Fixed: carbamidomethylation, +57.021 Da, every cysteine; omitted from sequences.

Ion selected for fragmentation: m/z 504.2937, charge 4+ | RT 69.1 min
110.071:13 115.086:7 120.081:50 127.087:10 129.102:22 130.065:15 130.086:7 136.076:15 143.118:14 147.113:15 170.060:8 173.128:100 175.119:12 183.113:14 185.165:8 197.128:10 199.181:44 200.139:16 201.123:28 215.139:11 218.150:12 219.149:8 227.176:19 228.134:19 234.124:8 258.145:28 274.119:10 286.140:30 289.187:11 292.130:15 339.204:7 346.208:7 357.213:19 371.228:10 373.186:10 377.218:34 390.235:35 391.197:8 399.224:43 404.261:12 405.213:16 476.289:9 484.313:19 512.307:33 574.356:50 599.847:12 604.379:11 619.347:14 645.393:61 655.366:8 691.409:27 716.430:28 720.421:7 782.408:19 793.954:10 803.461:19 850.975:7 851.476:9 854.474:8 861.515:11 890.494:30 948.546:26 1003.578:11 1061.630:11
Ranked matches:
1) TVLNFIQHLSGISSITKR - near certain
Modifications: none
Elemental formula: C90H152N26O26
Precursor error: +4.3 ppm
Bonds covered: 12 of 17
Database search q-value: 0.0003
Taxon: Dehalobacter restrictus
Precursor neutral mass: 2013.146 Da
Annotation:
a2	173.128
Imm-F	120.081
int(LSG)	258.145
b2	201.123
y6	691.409
y9	948.546
b2-H2O	183.113
Imm-H	110.071
y1	175.119
y3	404.261
y11²⁺	599.847
y5	604.379
y8	861.515
y10	1061.630
int(LSGI)	371.228
y14²⁺	793.954
y15²⁺ isotope	851.476
y12-NH3²⁺	655.366
y6²⁺	346.208
y13²⁺	720.421
y15²⁺	850.975

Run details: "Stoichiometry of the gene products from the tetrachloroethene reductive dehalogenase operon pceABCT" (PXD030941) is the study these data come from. The sample was prepared from Dehalobacter restrictus. Digestion protease: trypsin. Tandem mass spectra were obtained on Orbitrap Exploris 480 by means of HCD fragmentation.